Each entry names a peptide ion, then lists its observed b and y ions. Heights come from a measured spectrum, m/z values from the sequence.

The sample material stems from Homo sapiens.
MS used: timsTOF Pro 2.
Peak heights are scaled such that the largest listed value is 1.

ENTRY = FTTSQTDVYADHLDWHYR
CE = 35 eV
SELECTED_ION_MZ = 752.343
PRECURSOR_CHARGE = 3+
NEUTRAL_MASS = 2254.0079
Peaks
338.182 [0.46] [y2]
437.203 [0.76] [b4]
513.749 [0.46] [y7++]
565.262 [0.21] [b5]
606.781 [0.56] [y9++]
661.320 [0.95] [y4]
688.313 [0.42] [y10++]
737.847 [1.00] [y11++]
776.347 [0.24] [y5]
795.360 [0.58] [y12++]
845.884 [0.40] [y13++]
889.432 [0.47] [y6]
909.913 [0.52] [y14++]
953.429 [0.64] [y15++]
1003.953 [0.94] [y16++]
1026.490 [0.24] [y7]
1054.477 [0.05] [y17++]
1141.517 [0.28] [y8]
1212.554 [0.37] [y9]
END

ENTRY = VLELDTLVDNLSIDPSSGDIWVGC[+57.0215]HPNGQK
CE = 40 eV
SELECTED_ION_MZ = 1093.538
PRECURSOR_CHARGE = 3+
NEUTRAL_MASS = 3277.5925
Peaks
342.202 [0.27] [b3]
455.286 [0.34] [b4]
543.289 [0.14] [y5]
570.313 [0.30] [b5]
648.319 [0.31] [y11++]
671.361 [0.26] [b6]
784.445 [0.15] [b7]
840.378 [0.23] [y7]
869.902 [1.00] [y16++]
883.513 [0.42] [b8]
897.400 [0.30] [y8]
927.415 [0.34] [y17++]
983.957 [0.25] [y18++]
998.540 [0.36] [b9]
1027.473 [0.21] [y19++]
1112.583 [0.60] [b10]
1141.037 [0.21] [y21++]
1198.550 [0.29] [y22++]
1225.667 [0.40] [b11]
1248.085 [0.51] [y23++]
1304.627 [0.29] [y24++]
1312.699 [0.09] [b12]
1412.664 [0.17] [y26++]
1425.784 [0.10] [b13]
END

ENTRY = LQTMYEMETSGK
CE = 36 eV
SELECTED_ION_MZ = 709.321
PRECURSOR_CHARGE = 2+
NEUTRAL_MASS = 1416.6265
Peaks
343.198 [0.72] [b3]
392.214 [0.83] [y4]
652.297 [1.00] [y6]
781.340 [0.67] [y7]
944.403 [0.49] [y8]
1075.443 [0.50] [y9]
1176.491 [0.72] [y10]
END

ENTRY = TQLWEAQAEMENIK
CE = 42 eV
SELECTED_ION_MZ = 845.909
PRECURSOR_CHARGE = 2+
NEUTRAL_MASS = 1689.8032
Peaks
230.114 [0.68] [b2]
260.197 [0.79] [y2]
343.198 [0.71] [b3]
503.282 [0.43] [y4]
529.277 [0.64] [b4]
658.320 [0.58] [b5]
729.357 [0.68] [b6]
763.365 [0.38] [y6]
834.403 [0.29] [y7]
962.461 [0.51] [y8]
1033.498 [1.00] [y9]
1162.541 [0.40] [y10]
1317.578 [0.68] [b11]
1348.620 [0.34] [y11]
1461.704 [0.25] [y12]
END

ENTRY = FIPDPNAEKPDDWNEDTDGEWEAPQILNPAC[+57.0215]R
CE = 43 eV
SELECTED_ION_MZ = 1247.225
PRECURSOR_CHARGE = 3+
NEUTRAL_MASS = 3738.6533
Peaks
261.160 [0.53] [b2]
486.258 [0.65] [y8++]
503.239 [0.34] [y4]
534.785 [0.71] [y9++]
617.282 [0.97] [y5]
730.366 [0.50] [y6]
843.451 [0.29] [y7]
884.415 [0.50] [b8]
1012.510 [0.18] [b9]
1068.562 [0.55] [y9]
1139.599 [1.00] [y10]
1268.642 [0.43] [y11]
1301.038 [0.31] [b22++]
1449.112 [0.76] [b25++]
END